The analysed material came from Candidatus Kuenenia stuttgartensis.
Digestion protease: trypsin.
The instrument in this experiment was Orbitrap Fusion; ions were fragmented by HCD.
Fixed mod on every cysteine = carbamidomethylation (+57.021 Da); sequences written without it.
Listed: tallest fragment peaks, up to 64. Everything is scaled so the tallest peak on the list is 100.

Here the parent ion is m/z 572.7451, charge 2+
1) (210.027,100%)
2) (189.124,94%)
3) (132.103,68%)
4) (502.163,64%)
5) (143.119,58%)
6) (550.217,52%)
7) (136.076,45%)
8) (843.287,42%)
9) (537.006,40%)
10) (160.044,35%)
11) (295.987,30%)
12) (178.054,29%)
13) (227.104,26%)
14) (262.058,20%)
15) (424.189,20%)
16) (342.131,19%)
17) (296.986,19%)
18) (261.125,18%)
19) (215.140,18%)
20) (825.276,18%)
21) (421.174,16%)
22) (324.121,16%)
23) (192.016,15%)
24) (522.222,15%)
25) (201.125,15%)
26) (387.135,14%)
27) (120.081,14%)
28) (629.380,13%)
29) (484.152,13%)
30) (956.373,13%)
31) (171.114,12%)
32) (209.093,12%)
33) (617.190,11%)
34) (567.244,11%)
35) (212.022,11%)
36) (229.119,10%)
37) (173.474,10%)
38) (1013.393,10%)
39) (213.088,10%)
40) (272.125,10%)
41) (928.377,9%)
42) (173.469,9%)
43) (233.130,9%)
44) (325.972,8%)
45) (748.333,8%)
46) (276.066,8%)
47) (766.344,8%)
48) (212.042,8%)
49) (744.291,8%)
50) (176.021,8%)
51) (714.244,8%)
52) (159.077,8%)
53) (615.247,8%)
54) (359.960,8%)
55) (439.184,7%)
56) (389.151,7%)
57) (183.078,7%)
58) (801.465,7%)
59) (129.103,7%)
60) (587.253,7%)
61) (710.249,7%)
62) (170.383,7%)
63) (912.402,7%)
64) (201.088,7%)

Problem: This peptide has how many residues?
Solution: A total of 10 residues.

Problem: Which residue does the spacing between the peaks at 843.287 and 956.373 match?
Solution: A residue mass of 113.084, that of leucine or isoleucine (L/I), matches the observed gap of 113.086.

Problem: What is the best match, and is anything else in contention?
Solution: EPDPECDLGL, 99%

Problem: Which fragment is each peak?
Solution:
  189.124 y2
  132.103 y1
  502.163 DPEC internal
  550.217 b5-18
  843.287 b7
  227.104 b2
  342.131 b3
  825.276 b7-18
  421.174 b4-18
  324.121 b3-18
  387.135 PEC internal
  956.373 b8
  171.114 y2-18
  209.093 b2-18
  1013.393 b9
  928.377 a8
  714.244 PDPECD internal
  615.247 PECDL internal
  439.184 b4
  389.151 CDL internal
  710.249 b6-18

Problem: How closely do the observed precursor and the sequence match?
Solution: The calculated m/z comes out at 572.7450, for an error of +0.2 ppm.

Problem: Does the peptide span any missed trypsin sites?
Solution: None.

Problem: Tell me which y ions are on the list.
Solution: y1 and y2.